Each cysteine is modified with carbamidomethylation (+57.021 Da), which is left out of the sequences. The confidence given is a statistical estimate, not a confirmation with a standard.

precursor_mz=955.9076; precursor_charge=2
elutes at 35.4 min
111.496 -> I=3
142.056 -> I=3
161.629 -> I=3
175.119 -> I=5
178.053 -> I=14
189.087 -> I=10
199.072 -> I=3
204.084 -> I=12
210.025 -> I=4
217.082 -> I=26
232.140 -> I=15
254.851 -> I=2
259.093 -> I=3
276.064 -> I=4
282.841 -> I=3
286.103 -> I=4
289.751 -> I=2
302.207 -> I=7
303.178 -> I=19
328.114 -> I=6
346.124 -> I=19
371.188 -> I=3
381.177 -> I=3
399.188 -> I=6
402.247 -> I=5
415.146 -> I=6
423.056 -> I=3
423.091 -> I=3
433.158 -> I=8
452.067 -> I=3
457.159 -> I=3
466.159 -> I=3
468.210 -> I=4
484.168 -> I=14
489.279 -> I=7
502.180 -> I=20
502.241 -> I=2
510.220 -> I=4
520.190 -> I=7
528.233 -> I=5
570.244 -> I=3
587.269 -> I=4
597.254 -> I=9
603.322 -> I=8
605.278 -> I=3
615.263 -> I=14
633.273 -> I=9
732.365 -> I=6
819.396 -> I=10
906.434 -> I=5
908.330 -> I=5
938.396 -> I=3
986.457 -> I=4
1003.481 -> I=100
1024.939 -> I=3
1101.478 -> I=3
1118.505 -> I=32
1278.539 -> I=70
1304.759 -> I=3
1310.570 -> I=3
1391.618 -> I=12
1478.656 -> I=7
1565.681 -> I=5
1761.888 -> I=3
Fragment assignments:
175.119  y(1)+
232.140  y(2)+
303.178  y(3)+
402.247  y(4)+
489.279  y(5)+
603.322  y(6)+
732.365  y(7)+
819.396  y(8)+
906.434  y(9)+
1003.481  y(10)+
502.241  y(10)++
1118.505  y(11)+
1278.539  y(12)+
1391.618  y(13)+
1478.656  y(14)+
1565.681  y(15)+
217.082  b(2)+
346.124  b(3)+
433.158  b(4)+
520.190  b(5)+
633.273  b(6)+
908.330  b(8)+
986.457  y(10)-NH3+
1101.478  y(11)-NH3+
199.072  b(2)-H2O+
328.114  b(3)-H2O+
415.146  b(4)-H2O+
502.180  b(5)-H2O+
615.263  b(6)-H2O+
189.087  a(2)+
605.278  a(6)+
259.093  internal-EE
276.064  internal-CD
Assignment: SEESSICDPSSENSVAGR, 0.99
Formula: C73H119N23O35S
Calculated monoisotopic mass: 1909.7960 Da
Precursor error: +2.4 ppm
Bonds covered: 16 of 17
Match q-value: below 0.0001
Source protein: Ligand-dependent nuclear receptor corepressor-like protein (LCORL, Q8N3X6)
Species: Homo sapiens

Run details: Sample from Homo sapiens. Sample details: strain: NB4; material: cells; extract: neutravidin pulldown of biotinylated proteins; method: BioID, label-free DDA, Q Exactive HF-X. Protein digestion was performed with trypsin. Frag. method: HCD.